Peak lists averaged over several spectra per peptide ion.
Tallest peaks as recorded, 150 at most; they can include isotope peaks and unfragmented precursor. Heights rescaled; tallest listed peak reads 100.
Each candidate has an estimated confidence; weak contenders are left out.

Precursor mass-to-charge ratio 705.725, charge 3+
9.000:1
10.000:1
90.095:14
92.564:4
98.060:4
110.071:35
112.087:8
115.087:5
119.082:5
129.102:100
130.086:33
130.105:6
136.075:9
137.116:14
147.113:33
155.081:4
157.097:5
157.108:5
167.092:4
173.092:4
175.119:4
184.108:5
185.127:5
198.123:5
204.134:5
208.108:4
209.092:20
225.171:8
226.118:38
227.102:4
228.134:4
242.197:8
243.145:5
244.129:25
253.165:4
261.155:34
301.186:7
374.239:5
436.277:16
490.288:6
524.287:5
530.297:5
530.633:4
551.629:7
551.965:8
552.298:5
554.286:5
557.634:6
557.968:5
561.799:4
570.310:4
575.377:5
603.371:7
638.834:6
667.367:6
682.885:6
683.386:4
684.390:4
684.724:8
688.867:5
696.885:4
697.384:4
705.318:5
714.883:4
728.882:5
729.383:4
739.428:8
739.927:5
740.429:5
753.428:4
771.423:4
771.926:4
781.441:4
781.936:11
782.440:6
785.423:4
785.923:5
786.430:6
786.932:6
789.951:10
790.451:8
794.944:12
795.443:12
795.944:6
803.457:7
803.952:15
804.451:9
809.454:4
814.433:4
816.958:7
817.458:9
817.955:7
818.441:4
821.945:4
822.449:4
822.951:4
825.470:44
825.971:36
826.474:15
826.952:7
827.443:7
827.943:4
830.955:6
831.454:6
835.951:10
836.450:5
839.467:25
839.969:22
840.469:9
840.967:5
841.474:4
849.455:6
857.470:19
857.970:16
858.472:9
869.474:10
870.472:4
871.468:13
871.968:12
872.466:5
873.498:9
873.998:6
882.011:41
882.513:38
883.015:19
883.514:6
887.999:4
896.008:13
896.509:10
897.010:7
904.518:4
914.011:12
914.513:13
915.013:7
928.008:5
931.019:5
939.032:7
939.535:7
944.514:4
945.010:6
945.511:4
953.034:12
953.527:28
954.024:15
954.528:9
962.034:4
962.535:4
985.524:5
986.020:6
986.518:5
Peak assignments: 129.102 (y1-H2O), 110.071 (Imm-H), 261.155 (y2), 147.113 (y1), 130.086 (y1-NH3), 244.129 (y2-NH3), 871.468 (b15++), 871.968 (b15++ 13C), 835.951 (b14++), 869.474 (b7-CH4SO), 242.197 (a2), 684.724 (precursor-CH4SO+++ 13C), 112.087 (Imm-R-NH3), 603.371 (b5-CH4SO), 786.932 (b13++ 13C3), 786.430 (b13++ 13C2), 490.288 (b4-CH4SO), 130.105 (y1-H2O 13C), 667.367 (b5), 740.429 (b6-CH4SO), 374.239 (y3), 728.882 (b12++), 554.286 (b4), 836.450 (b14++ 13C), 243.145 (y2-H2O), 872.466 (b15++ 13C2), 928.008 (b16++), 785.923 (b13++ 13C), 253.165 (b2-NH3), 781.441 (y14++), 684.390 (precursor-CH4SO+++), 785.423 (b13++), 729.383 (b12++ 13C), 870.472 (b7-CH4SO 13C)
First choice: RLM[Oxidation]HIHENRPGVLTALNK - fairly confident
Intensity explained: 30% | Cleavages seen: 8 of 17 | Protein match: D-3-phosphoglycerate dehydrogenase (serA, P0A9T0) | Residues: 339-356

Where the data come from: The sample material stems from Escherichia coli. The fragments were produced by HCD.